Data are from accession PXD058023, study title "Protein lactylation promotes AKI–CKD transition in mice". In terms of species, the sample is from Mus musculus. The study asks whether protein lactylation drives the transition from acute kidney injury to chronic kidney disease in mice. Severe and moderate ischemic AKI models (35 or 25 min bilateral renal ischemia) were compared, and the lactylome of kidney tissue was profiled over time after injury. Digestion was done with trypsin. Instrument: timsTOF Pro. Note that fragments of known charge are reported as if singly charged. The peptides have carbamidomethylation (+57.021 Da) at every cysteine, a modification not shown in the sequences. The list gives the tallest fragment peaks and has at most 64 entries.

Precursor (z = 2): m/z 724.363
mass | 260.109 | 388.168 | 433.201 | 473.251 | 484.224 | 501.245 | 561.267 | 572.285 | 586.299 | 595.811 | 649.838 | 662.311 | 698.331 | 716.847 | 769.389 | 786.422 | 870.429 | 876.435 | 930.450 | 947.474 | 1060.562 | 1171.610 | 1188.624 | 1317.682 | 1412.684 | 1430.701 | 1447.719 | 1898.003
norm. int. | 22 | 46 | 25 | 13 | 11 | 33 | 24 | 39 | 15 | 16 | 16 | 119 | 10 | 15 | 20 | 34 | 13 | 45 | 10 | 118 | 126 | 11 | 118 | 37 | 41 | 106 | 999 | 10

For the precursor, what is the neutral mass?
Taking the proton mass 1.00728 off the m/z and then multiplying by 2 gives 1446.711 Da.

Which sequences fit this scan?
{"MQQLAK(hib)TQEER": "90%"}

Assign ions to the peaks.
260.109 (b2) | 388.168 (b3) | 433.201 (y3) | 473.251 (a4) | 484.224 (b4-NH3) | 501.245 (b4) | 561.267 (y4) | 572.285 (b5) | 586.299 (y9-NH3++) | 649.838 (y10-H2O++) | 662.311 (y5) | 769.389 (b6-NH3) | 786.422 (b6) | 870.429 (b7-NH3) | 876.435 (y6) | 930.450 (y7-NH3) | 947.474 (y7) | 1060.562 (y8) | 1171.610 (y9-NH3) | 1188.624 (y9) | 1447.719 (prec)